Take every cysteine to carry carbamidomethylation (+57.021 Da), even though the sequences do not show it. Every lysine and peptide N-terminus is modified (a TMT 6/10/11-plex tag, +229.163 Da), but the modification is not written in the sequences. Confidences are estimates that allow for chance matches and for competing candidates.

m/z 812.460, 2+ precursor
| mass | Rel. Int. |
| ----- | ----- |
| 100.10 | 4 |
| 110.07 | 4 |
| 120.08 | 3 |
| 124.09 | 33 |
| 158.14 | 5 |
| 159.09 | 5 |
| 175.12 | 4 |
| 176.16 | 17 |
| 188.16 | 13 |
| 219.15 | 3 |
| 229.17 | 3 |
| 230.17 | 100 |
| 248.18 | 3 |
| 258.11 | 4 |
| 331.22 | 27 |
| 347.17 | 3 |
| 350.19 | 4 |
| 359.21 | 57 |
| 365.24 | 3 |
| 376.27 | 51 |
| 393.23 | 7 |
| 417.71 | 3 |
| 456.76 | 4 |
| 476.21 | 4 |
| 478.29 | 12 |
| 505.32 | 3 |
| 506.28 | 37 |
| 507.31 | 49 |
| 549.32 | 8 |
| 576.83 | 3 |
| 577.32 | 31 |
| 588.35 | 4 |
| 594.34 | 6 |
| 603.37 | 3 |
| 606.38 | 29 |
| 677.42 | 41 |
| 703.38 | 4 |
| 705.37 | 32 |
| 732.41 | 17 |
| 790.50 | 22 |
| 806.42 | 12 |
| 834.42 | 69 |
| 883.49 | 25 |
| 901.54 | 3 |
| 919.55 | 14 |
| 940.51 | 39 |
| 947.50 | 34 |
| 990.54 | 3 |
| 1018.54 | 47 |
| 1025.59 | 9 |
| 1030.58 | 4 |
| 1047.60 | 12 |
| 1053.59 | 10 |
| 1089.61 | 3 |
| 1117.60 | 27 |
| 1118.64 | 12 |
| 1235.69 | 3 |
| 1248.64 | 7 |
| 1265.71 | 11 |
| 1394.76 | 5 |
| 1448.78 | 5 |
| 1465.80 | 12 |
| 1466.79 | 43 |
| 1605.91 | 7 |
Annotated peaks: 376.27 (y1), 507.31 (y2), 606.38 (y3), 677.42 (y4), 790.50 (y5), 919.55 (y6), 1047.60 (y7), 1118.64 (y8), 1265.71 (y9), 359.21 (b1), 506.28 (b2), 577.32 (b3), 705.37 (b4), 834.42 (b5), 947.50 (b6), 1018.54 (b7), 1117.60 (b8), 1248.64 (b9), 901.54 (y6-H2O), 1030.58 (y7-NH3), 331.22 (a1), 478.29 (a2), 549.32 (a3), 806.42 (a5), 990.54 (a7), 1089.61 (a8), 258.11 (QE internal), 347.17 (FAQ internal), 476.21 (FAQE internal), 120.08 (Imm-F), 230.17 (cleaved tag)
Peptide call: EFAQEIAVMK (near certain, 99%)
Modifications: only the fixed ones
Molecular formula: C68[13C]8H124N14[15N]2O20S
Monoisotopic mass: 1622.9108 Da
Intensity explained: 71%
Backbone bonds with an ion: 9 of 9
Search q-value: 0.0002
Neutral mass: 1622.905 Da
Order not fixed by the main ion series: none

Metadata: The biological material was derived from Nematostella vectensis. Experimental condition: material: decellularized mesoglea (extracellular matrix). Digestion was done with trypsin. Spectrometer: Q Exactive.